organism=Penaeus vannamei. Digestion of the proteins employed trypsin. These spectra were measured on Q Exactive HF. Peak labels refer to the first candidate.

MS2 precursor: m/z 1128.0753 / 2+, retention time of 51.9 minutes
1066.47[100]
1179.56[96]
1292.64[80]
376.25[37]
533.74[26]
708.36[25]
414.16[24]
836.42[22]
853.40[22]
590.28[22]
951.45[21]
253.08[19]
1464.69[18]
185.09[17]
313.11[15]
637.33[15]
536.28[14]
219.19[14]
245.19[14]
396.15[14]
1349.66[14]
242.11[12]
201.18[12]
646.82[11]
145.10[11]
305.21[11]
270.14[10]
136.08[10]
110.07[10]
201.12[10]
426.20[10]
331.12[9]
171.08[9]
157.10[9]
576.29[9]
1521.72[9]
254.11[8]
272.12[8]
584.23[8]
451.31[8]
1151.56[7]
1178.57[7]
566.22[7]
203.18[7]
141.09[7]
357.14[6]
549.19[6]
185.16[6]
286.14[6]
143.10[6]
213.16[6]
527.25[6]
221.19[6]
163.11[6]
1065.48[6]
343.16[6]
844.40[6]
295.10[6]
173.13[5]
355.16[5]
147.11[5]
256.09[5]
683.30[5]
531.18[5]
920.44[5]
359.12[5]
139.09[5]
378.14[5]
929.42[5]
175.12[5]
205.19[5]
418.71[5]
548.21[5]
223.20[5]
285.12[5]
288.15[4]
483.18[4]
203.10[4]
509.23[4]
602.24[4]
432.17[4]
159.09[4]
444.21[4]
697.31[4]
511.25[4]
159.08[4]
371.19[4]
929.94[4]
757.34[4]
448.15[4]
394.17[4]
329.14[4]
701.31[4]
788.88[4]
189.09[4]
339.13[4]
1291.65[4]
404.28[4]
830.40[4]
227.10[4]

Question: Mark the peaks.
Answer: y2 +LL 245.19 | b1 +[iTRAQ8plex]-A 376.25 | b2 +C[Carbamidomethyl] 536.28 | b3 +T 637.33 | b4 +A 708.36 | b5 +Q 836.42 | b6 +D 951.45 | b7 +D 1066.47 | b8 +I 1179.56 | b9 +I 1292.64 | b10 +G 1349.66 | b11 +D 1464.69 | b12 +G 1521.72 | a8 1151.56 | internal GT 159.08 | internal TS-H2O 171.08 | internal TV-CO 173.13 | internal TT-H2O 185.09 | internal VL-CO 185.16 | internal TS 189.09 | internal TV 201.12 | internal TT 203.10 | internal VL 213.16 | internal STV-H2O 270.14 | internal IGD 286.14 | internal STV 288.15 | internal GDGT 331.12 | internal IGDG 343.16 | internal QDD 359.12

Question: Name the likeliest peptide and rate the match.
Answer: [iTRAQ8plex]-AC[Carbamidomethyl]TAQDDIIGDGTTSTVLL
P(correct): 99%

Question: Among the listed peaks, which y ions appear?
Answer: y2.

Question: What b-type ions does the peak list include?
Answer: b1, b2, b3, b4, b5, b6, b7, b8, b9, b10, b11 and b12.